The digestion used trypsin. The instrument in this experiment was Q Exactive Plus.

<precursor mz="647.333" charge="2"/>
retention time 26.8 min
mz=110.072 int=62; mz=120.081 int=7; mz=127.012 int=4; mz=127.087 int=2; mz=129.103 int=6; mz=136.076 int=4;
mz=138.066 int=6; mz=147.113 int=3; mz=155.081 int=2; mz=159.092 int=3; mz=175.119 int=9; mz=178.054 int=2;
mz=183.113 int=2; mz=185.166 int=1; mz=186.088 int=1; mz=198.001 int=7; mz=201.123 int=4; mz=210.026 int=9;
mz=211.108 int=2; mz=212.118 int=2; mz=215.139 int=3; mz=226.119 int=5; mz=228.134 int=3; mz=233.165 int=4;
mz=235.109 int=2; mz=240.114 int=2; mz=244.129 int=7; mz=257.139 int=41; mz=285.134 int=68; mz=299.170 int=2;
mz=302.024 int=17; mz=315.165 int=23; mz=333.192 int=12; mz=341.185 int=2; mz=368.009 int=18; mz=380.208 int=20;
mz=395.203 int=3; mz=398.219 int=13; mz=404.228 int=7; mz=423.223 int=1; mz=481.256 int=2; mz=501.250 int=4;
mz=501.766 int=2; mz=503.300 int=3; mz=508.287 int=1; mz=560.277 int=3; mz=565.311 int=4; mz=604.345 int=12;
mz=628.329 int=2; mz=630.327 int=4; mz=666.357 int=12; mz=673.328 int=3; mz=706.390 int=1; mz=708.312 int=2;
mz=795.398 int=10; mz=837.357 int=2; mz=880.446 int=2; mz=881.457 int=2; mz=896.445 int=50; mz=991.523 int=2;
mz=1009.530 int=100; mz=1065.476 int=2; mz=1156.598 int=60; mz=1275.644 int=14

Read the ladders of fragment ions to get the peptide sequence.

The precursor's neutral mass is 1292.651 Da, given m/z 647.333 and charge 2+.

For the y series, read from the C-terminus and start from water plus a proton (19.018):
y1 175.119: +156.101 = R
y3 395.203: +220.084 = maybe G + Y; order not shown
y4 508.287: +113.084 = L/I
y5 565.311: +57.024 = G
y6 666.357: +101.046 = T
y7 795.398: +129.041 = E
y8 896.445: +101.047 = T
y9 1009.530: +113.085 = L/I
y10 1156.598: +147.068 = F
MH+ minus the last y ion: 137.06 = H

From the N-terminus, the b series, with one proton (1.007) as its origin:
b2 285.134: +284.127 = maybe F + H; order not shown
b3 398.219: +113.085 = L/I

The steps fix HFLTETGL<220.084>R, where a mass stands for residues that they leave open. Mass does not tell L from I, so L stands for either.

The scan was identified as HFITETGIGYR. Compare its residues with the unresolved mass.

GY accounts for the 220.084 gap (calc. 220.085).
Calculated mass 1292.651 Da; observed 1292.651 Da.

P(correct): 99%
Assignments: imm(H) = 110.07, imm(F) = 120.08, imm(Y) = 136.08, y(1) = 175.12, int. IT = 215.14, int. GIG = 228.13, a(2) = 257.14, b(2) = 285.13, b(3)-H2O = 380.21, y(3) = 395.20, b(3) = 398.22, b(4)-H2O = 481.26, y(4) = 508.29, b(10)(2+) = 560.28, y(5) = 565.31, y(6) = 666.36, y(7) = 795.40, b(8)-H2O = 881.46, y(8) = 896.45, y(9)-H2O = 991.52, y(9) = 1009.53, y(10) = 1156.60